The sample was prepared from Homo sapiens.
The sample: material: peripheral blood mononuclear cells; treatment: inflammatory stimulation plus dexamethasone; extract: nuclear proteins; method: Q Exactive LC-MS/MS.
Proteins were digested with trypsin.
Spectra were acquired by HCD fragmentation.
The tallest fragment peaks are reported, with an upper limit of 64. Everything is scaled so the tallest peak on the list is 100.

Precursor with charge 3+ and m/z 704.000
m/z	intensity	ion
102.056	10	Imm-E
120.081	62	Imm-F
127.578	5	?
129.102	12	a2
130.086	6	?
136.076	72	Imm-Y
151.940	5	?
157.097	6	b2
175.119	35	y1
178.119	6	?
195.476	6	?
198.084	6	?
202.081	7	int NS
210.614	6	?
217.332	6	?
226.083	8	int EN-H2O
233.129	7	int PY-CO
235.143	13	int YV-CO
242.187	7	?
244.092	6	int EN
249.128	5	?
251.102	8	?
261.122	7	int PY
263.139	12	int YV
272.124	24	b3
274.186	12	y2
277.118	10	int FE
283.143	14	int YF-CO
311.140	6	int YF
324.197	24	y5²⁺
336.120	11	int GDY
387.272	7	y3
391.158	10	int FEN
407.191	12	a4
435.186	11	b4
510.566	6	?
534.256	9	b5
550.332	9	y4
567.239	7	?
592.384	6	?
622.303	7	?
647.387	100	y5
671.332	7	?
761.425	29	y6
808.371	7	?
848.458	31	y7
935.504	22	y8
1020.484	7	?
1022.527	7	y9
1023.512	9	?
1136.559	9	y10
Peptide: VGDYVYFENSSSNPYLVR isolated at M+1
Confidence in the match: 0.75
Alternative assignments: VGDYVYFEN(deam)SSSNPYLVR, probability 0.10
The extra dalton could be deamidation or an isotope peak.
Protein match: Metastasis-associated protein MTA2 (MTA2, O94776); Location: 8-25